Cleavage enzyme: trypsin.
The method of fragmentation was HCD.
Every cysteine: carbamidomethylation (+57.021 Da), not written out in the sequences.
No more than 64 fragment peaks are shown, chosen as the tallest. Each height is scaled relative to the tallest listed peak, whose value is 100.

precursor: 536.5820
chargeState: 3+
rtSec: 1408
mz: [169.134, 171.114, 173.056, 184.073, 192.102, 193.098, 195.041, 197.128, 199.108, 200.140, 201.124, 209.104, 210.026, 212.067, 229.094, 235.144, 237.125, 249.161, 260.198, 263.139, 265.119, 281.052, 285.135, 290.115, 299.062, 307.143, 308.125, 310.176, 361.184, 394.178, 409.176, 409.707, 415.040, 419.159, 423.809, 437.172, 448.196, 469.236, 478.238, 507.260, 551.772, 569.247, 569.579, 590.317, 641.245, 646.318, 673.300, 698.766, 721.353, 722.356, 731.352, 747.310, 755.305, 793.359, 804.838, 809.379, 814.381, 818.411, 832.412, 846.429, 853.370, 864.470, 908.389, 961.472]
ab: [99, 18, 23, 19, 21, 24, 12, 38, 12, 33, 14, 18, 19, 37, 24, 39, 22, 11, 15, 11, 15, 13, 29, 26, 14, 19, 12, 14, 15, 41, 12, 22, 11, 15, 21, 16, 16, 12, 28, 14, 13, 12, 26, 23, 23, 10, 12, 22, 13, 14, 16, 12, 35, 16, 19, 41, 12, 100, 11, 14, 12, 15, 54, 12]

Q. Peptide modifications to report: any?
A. The answer is no.

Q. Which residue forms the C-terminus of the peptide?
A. That is lysine (K).

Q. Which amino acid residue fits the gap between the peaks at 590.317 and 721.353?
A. The two peaks differ by 131.036; this matches methionine (M), residue mass 131.040.

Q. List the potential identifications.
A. NNNYFHPMSDQIK
P(correct): 0.99

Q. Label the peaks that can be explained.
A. 818.41 (y7), 212.07 (b2-NH3), 478.24 (y8++), 229.09 (b2), 590.32 (y5), 409.71 (y7++), 448.20 (YFH internal), 260.20 (y2), 361.18 (y6++), 551.77 (y9++), 721.35 (y6), 469.24 (y8-H2O++)

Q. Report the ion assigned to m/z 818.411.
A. What appears at m/z 818.411 is y7, namely the last 7 residues (PMSDQIK), charge 1+.

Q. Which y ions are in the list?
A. y2, y5, y6, y7, y8 and y9.

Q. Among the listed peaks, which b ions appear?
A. b2.